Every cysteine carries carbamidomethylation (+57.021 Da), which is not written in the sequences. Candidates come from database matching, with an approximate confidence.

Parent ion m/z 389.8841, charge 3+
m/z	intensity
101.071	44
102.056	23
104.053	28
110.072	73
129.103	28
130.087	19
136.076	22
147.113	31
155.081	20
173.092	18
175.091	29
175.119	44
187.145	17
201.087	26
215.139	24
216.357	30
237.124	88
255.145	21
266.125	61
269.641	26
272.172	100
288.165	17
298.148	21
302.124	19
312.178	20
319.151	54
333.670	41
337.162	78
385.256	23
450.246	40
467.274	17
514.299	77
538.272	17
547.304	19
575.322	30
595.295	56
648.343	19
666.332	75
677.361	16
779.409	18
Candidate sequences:
* EAIHSQLLEK, probability 0.95
Chemical formula: C51H86N14O17; Calculated monoisotopic mass: 1166.6295 Da; Explained intensity: 31%; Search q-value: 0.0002; From protein: Prefoldin subunit 1 (PFDN1, O60925); Residues: 74-83; Protein's organism: Homo sapiens; Observed mass: 1166.630 Da; Order not shown by the fragments: E1-A2, I3-S5, L8-E9
Fragment ions:
mz,ion
101.071,imm. Q
102.056,a1
110.072,imm. H
129.103,y1-H2O
130.087,y1-NH3
147.113,y1
173.092,a2
201.087,b2
269.641,b5++
333.670,b6++
538.272,b5
666.332,b6
779.409,b7

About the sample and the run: Source species: Homo sapiens. Sample conditions: material: brain tissue; clinical group: idiopathic Parkinson's disease. Proteins were digested with trypsin. Mass spectrometer Q Exactive HF, fragmentation HCD.